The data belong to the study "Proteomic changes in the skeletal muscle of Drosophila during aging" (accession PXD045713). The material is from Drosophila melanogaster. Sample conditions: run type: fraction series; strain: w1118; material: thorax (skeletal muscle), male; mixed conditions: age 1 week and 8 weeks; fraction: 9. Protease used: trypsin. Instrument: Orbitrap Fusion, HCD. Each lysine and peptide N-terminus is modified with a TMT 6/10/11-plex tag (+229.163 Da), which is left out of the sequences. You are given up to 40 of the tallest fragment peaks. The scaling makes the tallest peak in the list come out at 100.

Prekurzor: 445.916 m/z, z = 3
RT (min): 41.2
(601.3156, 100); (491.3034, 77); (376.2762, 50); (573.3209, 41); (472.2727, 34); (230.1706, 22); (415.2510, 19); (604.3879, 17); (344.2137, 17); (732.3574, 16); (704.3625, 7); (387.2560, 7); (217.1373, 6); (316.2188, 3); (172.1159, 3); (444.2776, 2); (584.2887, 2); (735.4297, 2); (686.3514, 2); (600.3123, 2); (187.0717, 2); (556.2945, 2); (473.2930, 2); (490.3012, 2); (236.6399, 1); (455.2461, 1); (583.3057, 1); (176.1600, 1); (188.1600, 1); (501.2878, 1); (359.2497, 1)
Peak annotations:
376.2762  y1
491.3034  y2
604.3879  y3
735.4297  y4
344.2137  b1
415.2510  b2
472.2727  b3
601.3156  b4
732.3574  b5
359.2497  y1-NH3
473.2930  y2-H2O
455.2461  b3-NH3
583.3057  b4-H2O
584.2887  b4-NH3
316.2188  a1
387.2560  a2
444.2776  a3
573.3209  a4
704.3625  a5
187.0717  int GE
230.1706  intact tag
Putative peptide: NAGEMIDK (confidence 0.99)
Formula: C51[13C]8H100N12[15N]2O18S | Theoretical neutral mass: 1334.7270 Da | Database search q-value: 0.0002 | Source protein: ATP synthase subunit gamma, mitochondrial (ATPsyngamma, O01666) | Location: 262-269 | Organism: Drosophila melanogaster